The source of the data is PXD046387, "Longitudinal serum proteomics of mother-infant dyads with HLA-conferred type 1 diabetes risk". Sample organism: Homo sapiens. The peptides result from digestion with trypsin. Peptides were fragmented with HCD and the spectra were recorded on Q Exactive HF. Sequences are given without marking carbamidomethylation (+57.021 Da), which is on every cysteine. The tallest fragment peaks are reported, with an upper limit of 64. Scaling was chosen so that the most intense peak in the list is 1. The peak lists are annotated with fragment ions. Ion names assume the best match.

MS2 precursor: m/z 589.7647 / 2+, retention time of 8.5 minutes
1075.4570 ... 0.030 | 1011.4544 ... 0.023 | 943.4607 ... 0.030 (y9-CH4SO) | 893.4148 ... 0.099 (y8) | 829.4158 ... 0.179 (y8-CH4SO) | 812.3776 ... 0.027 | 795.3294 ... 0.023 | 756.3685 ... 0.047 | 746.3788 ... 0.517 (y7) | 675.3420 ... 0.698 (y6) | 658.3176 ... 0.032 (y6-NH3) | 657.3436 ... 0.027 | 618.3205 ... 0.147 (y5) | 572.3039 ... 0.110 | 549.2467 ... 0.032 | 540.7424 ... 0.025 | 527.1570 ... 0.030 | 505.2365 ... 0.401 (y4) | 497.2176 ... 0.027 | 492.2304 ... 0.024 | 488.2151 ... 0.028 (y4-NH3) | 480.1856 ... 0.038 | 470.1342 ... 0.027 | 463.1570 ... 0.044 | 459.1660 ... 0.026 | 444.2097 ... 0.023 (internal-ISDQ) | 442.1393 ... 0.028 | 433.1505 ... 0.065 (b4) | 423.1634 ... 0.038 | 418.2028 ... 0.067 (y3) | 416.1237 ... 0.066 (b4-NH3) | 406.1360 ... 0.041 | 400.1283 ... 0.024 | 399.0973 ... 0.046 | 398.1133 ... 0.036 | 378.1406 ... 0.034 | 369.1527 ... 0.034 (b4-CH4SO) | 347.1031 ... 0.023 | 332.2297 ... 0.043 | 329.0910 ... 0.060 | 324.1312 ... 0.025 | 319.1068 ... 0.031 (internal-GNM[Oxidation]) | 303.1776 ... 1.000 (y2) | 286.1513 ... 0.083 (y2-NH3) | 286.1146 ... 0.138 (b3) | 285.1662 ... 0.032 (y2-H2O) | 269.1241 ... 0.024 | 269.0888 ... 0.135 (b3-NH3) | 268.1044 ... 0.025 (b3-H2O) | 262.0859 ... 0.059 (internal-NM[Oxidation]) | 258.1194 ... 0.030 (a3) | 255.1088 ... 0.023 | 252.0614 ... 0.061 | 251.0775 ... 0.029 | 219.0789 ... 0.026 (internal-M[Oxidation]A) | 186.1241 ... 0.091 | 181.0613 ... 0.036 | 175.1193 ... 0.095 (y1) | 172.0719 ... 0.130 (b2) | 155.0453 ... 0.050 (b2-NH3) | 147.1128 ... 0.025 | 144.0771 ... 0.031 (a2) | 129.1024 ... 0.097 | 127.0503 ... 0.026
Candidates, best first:
#1 NGNM[Oxidation]AGISDQR | 0.99
Mods: oxidation on M4
Chemical formula: C44H75N17O19S
Precursor error: +0.2 ppm
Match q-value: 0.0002
From protein: Heparin cofactor 2 (SERPIND1, P05546)
Location: 421-431
Measured neutral mass: 1177.515 Da